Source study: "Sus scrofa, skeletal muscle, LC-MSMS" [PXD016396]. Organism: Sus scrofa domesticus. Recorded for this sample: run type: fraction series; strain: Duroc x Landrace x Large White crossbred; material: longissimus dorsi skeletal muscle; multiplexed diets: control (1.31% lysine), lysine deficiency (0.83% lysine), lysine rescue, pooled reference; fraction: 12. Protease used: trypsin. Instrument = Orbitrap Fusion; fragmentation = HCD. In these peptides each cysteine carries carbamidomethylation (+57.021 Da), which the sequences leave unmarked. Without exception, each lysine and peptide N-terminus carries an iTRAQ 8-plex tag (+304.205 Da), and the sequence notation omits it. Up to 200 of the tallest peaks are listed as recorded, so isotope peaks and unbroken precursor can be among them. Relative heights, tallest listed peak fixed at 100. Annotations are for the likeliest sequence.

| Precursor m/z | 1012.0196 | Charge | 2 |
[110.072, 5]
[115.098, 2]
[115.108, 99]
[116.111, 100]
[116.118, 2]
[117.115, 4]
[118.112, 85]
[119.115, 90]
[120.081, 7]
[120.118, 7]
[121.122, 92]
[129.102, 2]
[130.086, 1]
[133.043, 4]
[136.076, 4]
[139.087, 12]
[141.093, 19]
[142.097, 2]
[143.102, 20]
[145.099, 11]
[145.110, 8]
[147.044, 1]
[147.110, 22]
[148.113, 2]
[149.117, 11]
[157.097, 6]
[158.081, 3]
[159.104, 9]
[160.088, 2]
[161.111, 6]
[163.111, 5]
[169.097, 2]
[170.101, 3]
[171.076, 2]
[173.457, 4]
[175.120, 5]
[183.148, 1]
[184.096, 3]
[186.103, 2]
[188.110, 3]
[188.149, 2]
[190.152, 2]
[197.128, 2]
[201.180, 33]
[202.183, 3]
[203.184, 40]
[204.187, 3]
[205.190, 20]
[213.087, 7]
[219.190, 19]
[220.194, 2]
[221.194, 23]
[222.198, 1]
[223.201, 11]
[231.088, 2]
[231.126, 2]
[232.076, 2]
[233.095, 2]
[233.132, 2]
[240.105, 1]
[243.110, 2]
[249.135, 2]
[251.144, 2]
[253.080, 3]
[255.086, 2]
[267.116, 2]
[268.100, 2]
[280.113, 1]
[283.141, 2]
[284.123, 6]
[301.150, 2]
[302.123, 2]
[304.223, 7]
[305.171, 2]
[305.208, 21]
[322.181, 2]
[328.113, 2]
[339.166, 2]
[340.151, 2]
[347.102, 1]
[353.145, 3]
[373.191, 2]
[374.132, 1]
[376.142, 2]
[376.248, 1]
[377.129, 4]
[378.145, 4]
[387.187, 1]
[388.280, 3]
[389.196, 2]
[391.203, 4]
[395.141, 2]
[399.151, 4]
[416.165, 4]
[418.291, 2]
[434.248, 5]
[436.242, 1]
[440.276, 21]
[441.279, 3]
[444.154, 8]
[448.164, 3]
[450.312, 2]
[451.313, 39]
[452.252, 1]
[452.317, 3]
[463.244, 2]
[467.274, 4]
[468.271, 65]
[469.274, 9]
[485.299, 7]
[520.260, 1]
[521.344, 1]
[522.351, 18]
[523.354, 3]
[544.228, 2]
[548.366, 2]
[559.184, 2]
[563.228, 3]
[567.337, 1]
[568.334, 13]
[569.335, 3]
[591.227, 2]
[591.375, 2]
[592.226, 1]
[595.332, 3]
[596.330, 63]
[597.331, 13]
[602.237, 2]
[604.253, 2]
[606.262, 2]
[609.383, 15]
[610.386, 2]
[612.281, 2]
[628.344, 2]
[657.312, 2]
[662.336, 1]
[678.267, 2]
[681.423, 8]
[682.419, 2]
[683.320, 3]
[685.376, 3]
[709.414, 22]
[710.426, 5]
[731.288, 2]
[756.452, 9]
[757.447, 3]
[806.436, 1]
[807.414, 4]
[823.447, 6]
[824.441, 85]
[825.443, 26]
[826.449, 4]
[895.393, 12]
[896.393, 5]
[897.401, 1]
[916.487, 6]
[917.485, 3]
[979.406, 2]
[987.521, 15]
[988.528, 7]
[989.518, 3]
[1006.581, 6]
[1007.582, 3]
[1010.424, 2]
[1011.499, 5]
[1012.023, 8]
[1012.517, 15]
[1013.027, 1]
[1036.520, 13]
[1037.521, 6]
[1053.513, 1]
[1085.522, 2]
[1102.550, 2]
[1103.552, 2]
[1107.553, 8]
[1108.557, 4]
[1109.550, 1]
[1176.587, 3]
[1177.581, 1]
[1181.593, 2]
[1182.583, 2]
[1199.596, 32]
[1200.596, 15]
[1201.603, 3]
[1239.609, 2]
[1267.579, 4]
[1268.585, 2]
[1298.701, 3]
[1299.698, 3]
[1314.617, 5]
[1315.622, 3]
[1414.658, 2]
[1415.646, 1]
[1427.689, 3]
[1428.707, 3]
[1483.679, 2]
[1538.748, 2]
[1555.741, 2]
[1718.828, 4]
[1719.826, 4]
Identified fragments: {"451.313": "y1+", "522.351": "y2+", "609.383": "y3+", "756.452": "y4+", "916.487": "y5+", "987.521": "y6+", "1102.550": "y7+", "1199.596": "y8+", "1314.617": "y9+", "1427.689": "y10+", "1555.741": "y11+", "468.271": "b1+", "596.330": "b2+", "709.414": "b3+", "824.441": "b4+", "1036.520": "b6+", "1107.553": "b7+", "1267.579": "b8+", "1414.658": "b9+", "591.375": "y3-H2O+", "1085.522": "y7-NH3+", "1181.593": "y8-H2O+", "1538.748": "y11-NH3+", "806.436": "b4-H2O+", "807.414": "b4-NH3+", "1483.679": "b10-H2O+", "440.276": "a1+", "568.334": "a2+", "681.423": "a3+", "1012.023": "precursor++", "213.087": "int DP", "232.076": "int AC", "284.123": "int PDA", "328.113": "int DPD", "347.102": "int DAC", "399.151": "int DPDA", "444.154": "int PDAC", "133.043": "imm(C(cam))", "136.076": "imm(Y)", "115.108": "reporter ion", "116.111": "reporter ion", "116.118": "reporter ion", "117.115": "reporter ion", "118.112": "reporter ion", "119.115": "reporter ion", "120.118": "reporter ion", "121.122": "reporter ion", "441.279": "a1+ iso1", "452.317": "y1+ iso1", "469.274": "b1+ iso1", "523.354": "y2+ iso1", "569.335": "a2+ iso1", "597.331": "b2+ iso1", "610.386": "y3+ iso1", "825.443": "b4+ iso1", "826.449": "b4+ iso2", "917.485": "y5+ iso1", "988.528": "y6+ iso1", "1012.517": "precursor++ iso1", "1013.027": "precursor++ iso2", "1037.521": "b6+ iso1", "1103.552": "y7+ iso1", "1108.557": "b7+ iso1", "1200.596": "y8+ iso1", "1201.603": "y8+ iso2", "1268.585": "b8+ iso1", "1315.622": "y9+ iso1"}
Peptide: YQIDPDACFSAK (99%)
Modifications: only the fixed ones | Molecular formula: C76[13C]14H139N21[15N]2O27S | Calculated mass: 2022.0342 Da | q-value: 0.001 | Neutral mass: 2022.025 Da | Residues whose order the peaks leave open: none